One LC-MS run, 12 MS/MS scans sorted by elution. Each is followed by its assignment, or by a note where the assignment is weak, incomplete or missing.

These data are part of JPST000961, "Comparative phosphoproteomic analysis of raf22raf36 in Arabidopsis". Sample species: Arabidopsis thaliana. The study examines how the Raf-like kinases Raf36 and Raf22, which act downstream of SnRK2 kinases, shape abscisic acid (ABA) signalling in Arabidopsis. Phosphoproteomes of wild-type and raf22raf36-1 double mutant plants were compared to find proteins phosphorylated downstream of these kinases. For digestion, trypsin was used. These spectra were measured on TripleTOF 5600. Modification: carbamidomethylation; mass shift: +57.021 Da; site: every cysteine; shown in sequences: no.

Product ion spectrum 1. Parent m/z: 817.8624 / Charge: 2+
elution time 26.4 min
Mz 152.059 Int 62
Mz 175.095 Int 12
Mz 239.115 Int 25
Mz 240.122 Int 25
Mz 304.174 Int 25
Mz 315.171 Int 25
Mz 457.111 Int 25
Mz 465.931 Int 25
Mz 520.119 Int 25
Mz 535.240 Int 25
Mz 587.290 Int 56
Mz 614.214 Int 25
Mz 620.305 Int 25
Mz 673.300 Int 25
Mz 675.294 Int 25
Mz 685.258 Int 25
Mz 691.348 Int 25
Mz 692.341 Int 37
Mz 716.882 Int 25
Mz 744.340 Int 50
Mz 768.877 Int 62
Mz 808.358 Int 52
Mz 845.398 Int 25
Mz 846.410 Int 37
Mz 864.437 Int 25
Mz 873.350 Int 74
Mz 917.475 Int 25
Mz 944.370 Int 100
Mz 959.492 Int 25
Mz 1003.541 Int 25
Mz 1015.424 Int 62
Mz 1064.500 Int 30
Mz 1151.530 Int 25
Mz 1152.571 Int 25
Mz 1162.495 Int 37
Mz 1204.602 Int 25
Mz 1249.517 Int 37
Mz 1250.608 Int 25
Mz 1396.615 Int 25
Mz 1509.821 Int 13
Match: SLNASFAATSANSAS[Phospho]R (prob. 0.40); else SLNASFAATSANS[Phospho]ASR (prob. 0.30); else SLNASFAAT[Phospho]SANSASR (prob. 0.20)
Peak annotations, assuming the first: y6 at 685.26; y8 at 873.35; y9 at 944.37; y10 at 1015.42; y11 at 1162.50; y12 at 1249.52; b3 at 315.17; b6 at 620.31; b7 at 691.35; y6-H3PO4 at 587.29; y11-H3PO4 at 1064.50; y12-H3PO4 at 1151.53; b9-NH3 at 846.41; prec-H3PO4++ at 768.88

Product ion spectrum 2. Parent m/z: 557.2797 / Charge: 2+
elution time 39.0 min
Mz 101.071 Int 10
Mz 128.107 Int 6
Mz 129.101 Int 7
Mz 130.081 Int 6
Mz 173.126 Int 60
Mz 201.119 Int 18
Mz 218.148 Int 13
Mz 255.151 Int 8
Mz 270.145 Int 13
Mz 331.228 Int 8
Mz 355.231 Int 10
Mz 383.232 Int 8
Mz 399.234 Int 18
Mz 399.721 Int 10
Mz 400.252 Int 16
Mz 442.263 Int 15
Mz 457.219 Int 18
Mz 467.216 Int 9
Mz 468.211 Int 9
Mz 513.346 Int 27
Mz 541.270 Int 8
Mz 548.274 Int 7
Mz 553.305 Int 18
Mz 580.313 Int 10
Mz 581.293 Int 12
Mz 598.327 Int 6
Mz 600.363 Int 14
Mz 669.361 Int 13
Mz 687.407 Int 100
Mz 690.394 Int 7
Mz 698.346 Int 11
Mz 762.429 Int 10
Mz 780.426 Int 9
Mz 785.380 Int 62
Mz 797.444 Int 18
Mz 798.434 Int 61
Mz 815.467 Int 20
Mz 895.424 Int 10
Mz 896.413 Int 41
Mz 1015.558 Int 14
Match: SLQSSLS[Phospho]IAK (prob. 0.95)
Peak annotations: y2 at 218.15; y3 at 331.23; y6 at 698.35; y7 at 785.38; y8++ at 457.22; b2 at 201.12; b8 at 896.41; y1-H2O at 129.10; y4-H3PO4 at 400.25; y5-H3PO4 at 513.35; y6-H3PO4 at 600.36; y7-H3PO4 at 687.41; y8-H3PO4 at 815.47; y8-H2O at 895.42; b6-H2O at 598.33; b8-H3PO4 at 798.43; a2 at 173.13; prec-H2O++ at 548.27; imm. Q at 101.07

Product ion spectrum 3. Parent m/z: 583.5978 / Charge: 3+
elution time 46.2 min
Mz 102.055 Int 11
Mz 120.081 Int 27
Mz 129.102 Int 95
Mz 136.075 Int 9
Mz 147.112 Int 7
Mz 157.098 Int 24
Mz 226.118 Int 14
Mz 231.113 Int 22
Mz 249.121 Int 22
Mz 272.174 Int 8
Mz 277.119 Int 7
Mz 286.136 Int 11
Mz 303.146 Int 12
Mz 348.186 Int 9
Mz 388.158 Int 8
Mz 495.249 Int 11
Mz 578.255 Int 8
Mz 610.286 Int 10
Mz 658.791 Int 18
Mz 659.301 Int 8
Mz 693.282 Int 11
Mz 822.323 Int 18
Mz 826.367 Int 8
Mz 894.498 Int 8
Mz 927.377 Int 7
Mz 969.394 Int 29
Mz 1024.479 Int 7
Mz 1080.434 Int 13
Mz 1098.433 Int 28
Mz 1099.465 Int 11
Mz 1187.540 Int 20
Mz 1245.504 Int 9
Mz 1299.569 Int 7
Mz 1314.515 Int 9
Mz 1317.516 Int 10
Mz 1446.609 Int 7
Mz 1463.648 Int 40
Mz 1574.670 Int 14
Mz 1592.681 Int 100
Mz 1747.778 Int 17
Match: GVEFEYREEDFSNK (prob. 0.99)
Peak annotations: y1 at 147.11; y3 at 348.19; y4 at 495.25; y5 at 610.29; y8 at 1024.48; y9 at 1187.54; y10++ at 658.79; y11 at 1463.65; y12 at 1592.68; b2 at 157.10; b3 at 286.14; y10-NH3 at 1299.57; y11-NH3 at 1446.61; y12-H2O at 1574.67; a2 at 129.10; internal-EF at 277.12; internal-EYRE at 578.26; imm. E at 102.06; imm. F at 120.08; imm. Y at 136.08

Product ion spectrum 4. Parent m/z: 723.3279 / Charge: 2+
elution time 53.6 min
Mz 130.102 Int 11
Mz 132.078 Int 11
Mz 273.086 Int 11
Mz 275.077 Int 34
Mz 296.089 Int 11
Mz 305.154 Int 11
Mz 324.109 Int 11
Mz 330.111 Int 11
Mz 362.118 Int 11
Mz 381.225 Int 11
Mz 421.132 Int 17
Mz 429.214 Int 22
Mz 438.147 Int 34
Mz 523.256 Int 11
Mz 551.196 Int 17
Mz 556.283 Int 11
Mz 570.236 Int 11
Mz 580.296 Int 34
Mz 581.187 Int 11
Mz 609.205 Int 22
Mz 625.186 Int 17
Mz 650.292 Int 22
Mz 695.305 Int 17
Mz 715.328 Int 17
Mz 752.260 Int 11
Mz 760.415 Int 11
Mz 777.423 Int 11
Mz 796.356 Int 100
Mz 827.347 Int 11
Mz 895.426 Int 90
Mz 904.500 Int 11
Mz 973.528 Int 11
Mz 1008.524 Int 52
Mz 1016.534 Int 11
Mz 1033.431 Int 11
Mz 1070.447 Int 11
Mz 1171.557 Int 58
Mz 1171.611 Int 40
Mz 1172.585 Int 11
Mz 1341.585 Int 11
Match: NCYIVTDGFSGGR (prob. 0.99)
Peak annotations: y5 at 523.26; y7 at 695.31; y8 at 796.36; y9 at 895.43; y10 at 1008.52; y11 at 1171.56; b2 at 275.08; b3 at 438.15; b5 at 650.29; b9 at 1070.45

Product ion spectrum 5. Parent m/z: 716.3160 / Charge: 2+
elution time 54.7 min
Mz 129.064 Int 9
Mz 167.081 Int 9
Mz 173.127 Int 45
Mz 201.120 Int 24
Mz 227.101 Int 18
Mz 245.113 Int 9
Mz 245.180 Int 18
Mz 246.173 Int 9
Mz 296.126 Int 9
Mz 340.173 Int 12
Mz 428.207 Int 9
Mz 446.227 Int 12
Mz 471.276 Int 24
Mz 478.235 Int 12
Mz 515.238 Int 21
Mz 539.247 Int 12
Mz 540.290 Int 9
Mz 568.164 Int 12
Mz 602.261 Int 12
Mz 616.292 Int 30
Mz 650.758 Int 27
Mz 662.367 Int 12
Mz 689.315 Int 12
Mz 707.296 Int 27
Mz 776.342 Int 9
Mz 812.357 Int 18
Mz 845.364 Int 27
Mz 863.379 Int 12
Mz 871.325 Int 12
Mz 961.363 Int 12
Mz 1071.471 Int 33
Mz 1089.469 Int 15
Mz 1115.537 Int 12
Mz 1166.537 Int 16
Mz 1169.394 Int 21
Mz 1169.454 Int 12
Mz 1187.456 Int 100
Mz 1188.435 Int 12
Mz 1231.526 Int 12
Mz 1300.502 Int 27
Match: TVSGTSS[Phospho]SSSPELI (prob. 0.30); else TVSGTS[Phospho]SSSSPELI (prob. 0.20); else TVSGTSSS[Phospho]SSPELI (prob. 0.20); else TVSGTSSSSS[Phospho]PELI (prob. 0.10)
Peak annotations, assuming the first: y4 at 471.28; y12 at 1231.53; b2 at 201.12; b5 at 446.23; b10 at 961.36; b12 at 1187.46; b5-H2O at 428.21; b6-H2O at 515.24; b8-H3PO4 at 689.32; b9-H3PO4 at 776.34; b10-H3PO4 at 863.38; b12-H3PO4 at 1089.47; b12-H2O at 1169.45; a2 at 173.13

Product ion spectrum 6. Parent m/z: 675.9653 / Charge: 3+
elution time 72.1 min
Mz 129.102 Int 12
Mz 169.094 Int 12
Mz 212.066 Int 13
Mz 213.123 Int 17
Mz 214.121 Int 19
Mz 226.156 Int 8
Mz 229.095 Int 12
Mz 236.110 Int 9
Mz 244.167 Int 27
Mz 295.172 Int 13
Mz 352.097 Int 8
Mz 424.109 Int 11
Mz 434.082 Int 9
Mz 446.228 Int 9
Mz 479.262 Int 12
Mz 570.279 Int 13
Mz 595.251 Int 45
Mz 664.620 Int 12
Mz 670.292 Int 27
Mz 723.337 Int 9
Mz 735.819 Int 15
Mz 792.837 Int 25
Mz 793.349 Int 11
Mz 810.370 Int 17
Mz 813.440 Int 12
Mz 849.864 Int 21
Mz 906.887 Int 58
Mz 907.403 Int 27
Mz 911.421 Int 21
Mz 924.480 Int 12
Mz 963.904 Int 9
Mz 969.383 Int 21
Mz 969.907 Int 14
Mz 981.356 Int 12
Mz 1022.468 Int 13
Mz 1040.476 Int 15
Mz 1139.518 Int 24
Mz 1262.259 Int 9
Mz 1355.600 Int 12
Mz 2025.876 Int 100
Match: VNNNNDSEVETSKPSS[Phospho]PK (prob. 0.85); else VNNNNDSEVETSKPS[Phospho]SPK (prob. 0.10)
Peak annotations, assuming the first: y2 at 244.17; y5 at 595.25; y6 at 723.34; y7 at 810.37; y8 at 911.42; y9 at 1040.48; y10 at 1139.52; y10++ at 570.28; y12 at 1355.60; y13++ at 735.82; y14++ at 792.84; y15++ at 849.86; y16++ at 906.89; y17++ at 963.90; b2 at 214.12; y1-H2O at 129.10; y2-H2O at 226.16; y7-NH3 at 793.35; y8-H3PO4 at 813.44; y9-H2O at 1022.47; b9-NH3 at 969.38; prec-NH3+++ at 670.29; prec at 2025.88; internal-NN at 229.10

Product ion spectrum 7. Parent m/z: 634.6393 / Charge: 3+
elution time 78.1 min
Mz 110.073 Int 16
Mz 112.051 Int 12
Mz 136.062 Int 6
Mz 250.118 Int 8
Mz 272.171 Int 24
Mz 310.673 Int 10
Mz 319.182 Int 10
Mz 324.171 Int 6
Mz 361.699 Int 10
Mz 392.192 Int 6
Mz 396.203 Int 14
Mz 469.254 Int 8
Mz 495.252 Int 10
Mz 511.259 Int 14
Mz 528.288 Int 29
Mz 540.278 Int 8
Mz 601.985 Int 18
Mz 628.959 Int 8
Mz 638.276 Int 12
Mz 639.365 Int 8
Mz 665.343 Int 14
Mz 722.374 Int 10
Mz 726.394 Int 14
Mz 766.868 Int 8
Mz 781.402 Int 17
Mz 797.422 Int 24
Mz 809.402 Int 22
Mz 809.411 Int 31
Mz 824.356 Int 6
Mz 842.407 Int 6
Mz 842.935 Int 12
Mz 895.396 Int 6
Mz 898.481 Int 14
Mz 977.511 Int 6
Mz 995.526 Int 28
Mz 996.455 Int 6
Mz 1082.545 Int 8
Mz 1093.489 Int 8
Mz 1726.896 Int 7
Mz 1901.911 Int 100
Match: RISGNHGSPTASVAQS[Phospho]PR (prob. 0.99)
Peak annotations: y2 at 272.17; y5 at 638.28; y7 at 824.36; y8 at 895.40; y9 at 996.46; y10 at 1093.49; b5 at 528.29; b6 at 665.34; b7 at 722.37; b8 at 809.40; y4-H3PO4 at 469.25; y6-H3PO4 at 639.37; y7-H3PO4 at 726.39; y8-H3PO4 at 797.42; y9-H3PO4 at 898.48; y10-H3PO4 at 995.53; y11-H3PO4 at 1082.55; b5-NH3 at 511.26; b6-H2O++ at 324.17; b8-H2O++ at 396.20; b10-H2O++ at 495.25; b16-H3PO4++ at 766.87; a8 at 781.40; prec-H3PO4+++ at 601.99; prec-NH3+++ at 628.96; imm. H at 110.07

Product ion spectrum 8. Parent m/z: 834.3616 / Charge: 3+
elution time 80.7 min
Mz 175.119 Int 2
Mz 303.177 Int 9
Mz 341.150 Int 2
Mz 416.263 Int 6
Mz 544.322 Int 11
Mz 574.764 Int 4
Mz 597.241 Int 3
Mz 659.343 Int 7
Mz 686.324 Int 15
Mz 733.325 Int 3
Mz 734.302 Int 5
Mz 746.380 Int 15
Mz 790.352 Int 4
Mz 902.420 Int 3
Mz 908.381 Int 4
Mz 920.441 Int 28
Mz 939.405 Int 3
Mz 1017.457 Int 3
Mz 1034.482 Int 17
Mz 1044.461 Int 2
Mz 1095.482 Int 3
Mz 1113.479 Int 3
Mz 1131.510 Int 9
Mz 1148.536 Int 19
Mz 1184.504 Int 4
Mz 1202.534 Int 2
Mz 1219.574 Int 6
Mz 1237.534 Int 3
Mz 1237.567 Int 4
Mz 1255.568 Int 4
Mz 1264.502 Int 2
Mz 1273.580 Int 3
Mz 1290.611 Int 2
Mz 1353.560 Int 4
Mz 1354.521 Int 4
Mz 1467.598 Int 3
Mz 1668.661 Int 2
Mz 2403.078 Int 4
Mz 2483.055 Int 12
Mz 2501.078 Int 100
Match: AGTENGRPSSSS[Phospho]AANNSSSDQIQR (prob. 0.35); else AGTENGRPSS[Phospho]SSAANNSSSDQIQR (prob. 0.25); else AGTENGRPS[Phospho]SSSAANNSSSDQIQR (prob. 0.20); else AGTENGRPSSS[Phospho]SAANNSSSDQIQR (prob. 0.15)
Peak annotations, assuming the first: y1 at 175.12; y2 at 303.18; y3 at 416.26; y4 at 544.32; y5 at 659.34; y6 at 746.38; y8 at 920.44; y9 at 1034.48; y10 at 1148.54; y10++ at 574.76; y11 at 1219.57; y12 at 1290.61; y17++ at 908.38; b7 at 686.32; b11 at 1044.46; b14 at 1353.56; b15 at 1467.60; b15++ at 734.30; b17 at 1668.66; y8-H2O at 902.42; y9-NH3 at 1017.46; y10-NH3 at 1131.51; y11-NH3 at 1202.53; y12-NH3 at 1273.58; b4-H2O at 341.15; b12-H3PO4 at 1113.48; b12-H2O++ at 597.24; b13-H2O at 1264.50; b14-H3PO4 at 1255.57; prec at 2501.08

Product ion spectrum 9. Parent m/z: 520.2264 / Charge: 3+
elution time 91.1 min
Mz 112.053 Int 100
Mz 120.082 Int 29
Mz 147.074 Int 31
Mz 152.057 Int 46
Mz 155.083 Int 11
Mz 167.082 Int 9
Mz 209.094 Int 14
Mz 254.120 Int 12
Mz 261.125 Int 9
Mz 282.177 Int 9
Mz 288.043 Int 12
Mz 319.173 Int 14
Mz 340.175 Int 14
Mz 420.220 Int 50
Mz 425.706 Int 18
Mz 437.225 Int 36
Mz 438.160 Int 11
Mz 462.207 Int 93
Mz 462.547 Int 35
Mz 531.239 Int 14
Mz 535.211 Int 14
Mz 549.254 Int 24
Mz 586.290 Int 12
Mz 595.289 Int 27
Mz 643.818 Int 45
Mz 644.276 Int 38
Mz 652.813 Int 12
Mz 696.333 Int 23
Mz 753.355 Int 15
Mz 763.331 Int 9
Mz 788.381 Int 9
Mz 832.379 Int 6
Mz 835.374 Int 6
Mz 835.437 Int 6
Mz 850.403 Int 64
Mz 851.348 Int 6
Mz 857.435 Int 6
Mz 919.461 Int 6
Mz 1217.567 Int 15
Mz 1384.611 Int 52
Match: SSPGGRS[Phospho]PGFETGSR (prob. 0.99)
Peak annotations: y3 at 319.17; y4 at 420.22; y5 at 549.25; y6 at 696.33; y7 at 753.36; y8 at 850.40; y8++ at 425.71; y12++ at 644.28; y13 at 1384.61; y13+++ at 462.21; y12-H3PO4++ at 595.29; y13-H3PO4++ at 643.82; a2 at 147.07; internal-PG at 155.08; imm. F at 120.08

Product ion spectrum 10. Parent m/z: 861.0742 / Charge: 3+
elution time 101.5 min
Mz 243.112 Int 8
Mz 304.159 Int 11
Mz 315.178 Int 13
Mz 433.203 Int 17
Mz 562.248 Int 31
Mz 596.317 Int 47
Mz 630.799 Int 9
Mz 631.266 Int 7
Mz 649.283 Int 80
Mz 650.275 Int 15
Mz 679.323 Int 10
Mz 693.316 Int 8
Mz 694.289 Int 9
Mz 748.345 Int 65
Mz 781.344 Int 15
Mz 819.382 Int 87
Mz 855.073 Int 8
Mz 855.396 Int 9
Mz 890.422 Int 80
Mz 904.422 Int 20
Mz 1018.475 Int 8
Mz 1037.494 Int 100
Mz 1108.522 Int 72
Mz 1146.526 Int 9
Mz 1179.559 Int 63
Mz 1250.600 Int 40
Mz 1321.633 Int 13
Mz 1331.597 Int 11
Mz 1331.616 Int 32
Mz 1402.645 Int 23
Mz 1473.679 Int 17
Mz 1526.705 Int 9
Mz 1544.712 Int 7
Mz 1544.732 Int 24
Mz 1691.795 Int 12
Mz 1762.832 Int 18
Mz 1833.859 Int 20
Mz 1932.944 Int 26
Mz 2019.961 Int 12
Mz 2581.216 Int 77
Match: RSAPTT[Phospho]PINQNAAAAFAAVSEEER (prob. 0.75); else RSAPT[Phospho]TPINQNAAAAFAAVSEEER (prob. 0.20)
Peak annotations, assuming the first: y2 at 304.16; y3 at 433.20; y4 at 562.25; y5 at 649.28; y6 at 748.35; y7 at 819.38; y8 at 890.42; y9 at 1037.49; y10 at 1108.52; y11 at 1179.56; y12 at 1250.60; y13 at 1321.63; b3 at 315.18; b6 at 694.29; b8 at 904.42; b9 at 1018.48; b10 at 1146.53; b11++ at 630.80; b12 at 1331.62; b13 at 1402.65; b14 at 1473.68; b15 at 1544.71; b16 at 1691.80; b17 at 1762.83; b18 at 1833.86; b19 at 1932.94; b20 at 2019.96; y5-H2O at 631.27; b6-H3PO4 at 596.32; b13-NH3++ at 693.32; b15-H2O at 1526.71; prec-H2O+++ at 855.07; prec-NH3+++ at 855.40

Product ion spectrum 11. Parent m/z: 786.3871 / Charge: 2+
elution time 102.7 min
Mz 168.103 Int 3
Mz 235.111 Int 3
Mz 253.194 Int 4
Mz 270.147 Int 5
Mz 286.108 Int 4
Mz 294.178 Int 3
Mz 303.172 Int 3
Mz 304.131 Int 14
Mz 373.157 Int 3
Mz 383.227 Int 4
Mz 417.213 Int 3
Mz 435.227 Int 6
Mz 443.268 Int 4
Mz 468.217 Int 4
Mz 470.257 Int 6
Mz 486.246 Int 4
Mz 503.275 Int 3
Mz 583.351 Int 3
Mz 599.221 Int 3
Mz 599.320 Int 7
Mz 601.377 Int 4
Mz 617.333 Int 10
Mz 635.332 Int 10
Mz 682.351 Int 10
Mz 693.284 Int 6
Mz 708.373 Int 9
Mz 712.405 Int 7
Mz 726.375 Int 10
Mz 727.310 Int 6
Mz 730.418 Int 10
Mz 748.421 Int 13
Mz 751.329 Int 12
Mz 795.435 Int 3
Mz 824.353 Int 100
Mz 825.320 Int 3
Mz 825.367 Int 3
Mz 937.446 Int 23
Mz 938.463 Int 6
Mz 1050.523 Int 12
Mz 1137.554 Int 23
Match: FSSLSLLPSQTS[Phospho]PK (prob. 0.65); else FSSLSLLPSQT[Phospho]SPK (prob. 0.10); else FSSLSLLPS[Phospho]QTSPK (prob. 0.10)
Peak annotations, assuming the first: y6 at 727.31; y7 at 824.35; y8 at 937.45; y9 at 1050.52; y10 at 1137.55; b2 at 235.11; b4 at 435.23; b6 at 635.33; b7 at 748.42; y7-H3PO4 at 726.38; b3-H2O at 304.13; b4-H2O at 417.21; b6-H2O at 617.33; b7-H2O at 730.42

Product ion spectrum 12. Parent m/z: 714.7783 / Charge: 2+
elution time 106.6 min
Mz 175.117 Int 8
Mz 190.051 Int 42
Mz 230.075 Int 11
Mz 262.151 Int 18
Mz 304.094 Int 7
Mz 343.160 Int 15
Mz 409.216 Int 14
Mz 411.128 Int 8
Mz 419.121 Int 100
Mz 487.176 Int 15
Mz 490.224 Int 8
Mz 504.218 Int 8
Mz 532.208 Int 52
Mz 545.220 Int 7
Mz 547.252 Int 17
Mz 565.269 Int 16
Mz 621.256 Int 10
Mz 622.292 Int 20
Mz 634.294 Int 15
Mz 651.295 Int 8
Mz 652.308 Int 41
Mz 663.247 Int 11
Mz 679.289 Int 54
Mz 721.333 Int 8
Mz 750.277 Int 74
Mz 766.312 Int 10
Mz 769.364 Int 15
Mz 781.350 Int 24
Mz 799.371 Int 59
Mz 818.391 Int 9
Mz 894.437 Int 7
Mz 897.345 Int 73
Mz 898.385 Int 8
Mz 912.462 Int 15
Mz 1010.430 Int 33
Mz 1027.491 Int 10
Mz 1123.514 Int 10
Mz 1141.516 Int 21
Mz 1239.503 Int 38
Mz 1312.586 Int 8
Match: [Acetyl]-M[Oxidation]NDLFSSS[Phospho]FSR (prob. 0.65); else [Acetyl]-M[Oxidation]NDLFSS[Phospho]SFSR (prob. 0.35)
Peak annotations, assuming the first: y1 at 175.12; y2 at 262.15; y3 at 409.22; y5 at 663.25; y6 at 750.28; y7 at 897.35; y8 at 1010.43; y10 at 1239.50; b1 at 190.05; b2 at 304.09; b3 at 419.12; b4 at 532.21; b5 at 679.29; b6 at 766.31; y5-H3PO4 at 565.27; y6-H3PO4 at 652.31; y7-H3PO4 at 799.37; y8-H3PO4 at 912.46; y9-H3PO4 at 1027.49; y10-H3PO4 at 1141.52; internal-ND at 230.08; internal-NDL at 343.16; internal-NDLF at 490.22